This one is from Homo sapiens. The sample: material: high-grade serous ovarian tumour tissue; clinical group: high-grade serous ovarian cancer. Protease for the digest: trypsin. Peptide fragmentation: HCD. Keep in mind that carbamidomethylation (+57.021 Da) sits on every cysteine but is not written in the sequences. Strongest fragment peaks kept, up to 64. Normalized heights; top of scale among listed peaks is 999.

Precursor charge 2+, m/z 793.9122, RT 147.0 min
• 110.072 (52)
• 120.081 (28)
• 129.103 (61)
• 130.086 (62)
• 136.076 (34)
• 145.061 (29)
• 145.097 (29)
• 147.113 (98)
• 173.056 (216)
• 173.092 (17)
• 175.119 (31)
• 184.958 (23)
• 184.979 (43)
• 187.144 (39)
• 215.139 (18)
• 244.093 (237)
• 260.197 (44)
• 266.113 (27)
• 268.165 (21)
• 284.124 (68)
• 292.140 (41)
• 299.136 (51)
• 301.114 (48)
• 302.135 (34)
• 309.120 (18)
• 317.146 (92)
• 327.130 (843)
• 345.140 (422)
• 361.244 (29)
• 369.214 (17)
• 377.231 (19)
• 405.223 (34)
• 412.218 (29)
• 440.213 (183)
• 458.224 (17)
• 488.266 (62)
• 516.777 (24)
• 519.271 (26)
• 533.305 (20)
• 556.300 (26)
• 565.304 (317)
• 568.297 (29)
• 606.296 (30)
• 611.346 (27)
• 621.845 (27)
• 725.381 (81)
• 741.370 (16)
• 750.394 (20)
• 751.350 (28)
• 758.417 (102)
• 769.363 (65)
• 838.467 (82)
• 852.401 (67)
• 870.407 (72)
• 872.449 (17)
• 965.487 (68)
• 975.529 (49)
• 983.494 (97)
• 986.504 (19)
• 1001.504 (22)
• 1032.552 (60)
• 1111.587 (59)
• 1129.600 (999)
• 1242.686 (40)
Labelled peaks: y(1) +K = 147.113 | y(2) +I = 260.197 | y(3) +T = 361.244 | y(6) +NSY = 725.381 | y(7) +L = 838.467 | y(8) +H = 975.529 | y(8)^2+ = 488.266 | y(9) +G = 1032.552 | y(9)^2+ = 516.777 | y(10) +P = 1129.600 | y(10)^2+ = 565.304 | y(11) +I = 1242.686 | y(11)^2+ = 621.845 | b(1) +[Carbamyl]-E = 173.056 | b(2) +A = 244.093 | b(3) +T = 345.140 | b(4) +I = 458.224 | y(1)-H2O = 129.103 | y(1)-NH3 = 130.086 | y(10)-H2O = 1111.587 | y(10)-H2O^2+ = 556.300 | b(3)-H2O = 327.130 | b(4)-H2O = 440.213 | a(1) = 145.061 | a(3) = 317.146 | int AT-CO = 145.097 | int AT = 173.092 | int TI-CO = 187.144 | int TI = 215.139 | int IPG = 268.165 | int PGH = 292.140 | int TIPG = 369.214 | int IPGH = 405.223 | int PGHLN = 519.271 | int PGHLNS = 606.296 | imm. H = 110.072 | imm. Y = 136.076
Potential peptides:
1. [Carbamyl]-EATIPGHLNSYTIK (0.99)
Mods: carbamylation on the N-terminus
Theoretical neutral mass: 1585.8100 Da
Precursor error: -0.1 ppm
Share of listed intensity explained: 81%
Source protein: Fibronectin (FN1, P02751)
Precursor neutral mass: 1585.810 Da
Order not fixed by the main ion series: N9-Y11